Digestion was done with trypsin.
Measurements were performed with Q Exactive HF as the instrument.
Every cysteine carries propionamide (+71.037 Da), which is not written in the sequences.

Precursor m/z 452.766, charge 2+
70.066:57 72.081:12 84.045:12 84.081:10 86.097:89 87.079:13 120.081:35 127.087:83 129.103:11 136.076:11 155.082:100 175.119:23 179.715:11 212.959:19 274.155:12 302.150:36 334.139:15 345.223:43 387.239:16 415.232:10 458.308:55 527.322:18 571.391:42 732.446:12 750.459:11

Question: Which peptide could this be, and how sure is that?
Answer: GFEILLGR - firm, 98%

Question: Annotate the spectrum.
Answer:
m/z 84.045: imm E-H2O
m/z 86.097: imm L/I
m/z 120.081: imm F
m/z 175.119: y1
m/z 334.139: b3
m/z 345.223: y3
m/z 458.308: y4
m/z 571.391: y5

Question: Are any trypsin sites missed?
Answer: Missed sites: 0.

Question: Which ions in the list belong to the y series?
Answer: y1, y3, y4 and y5.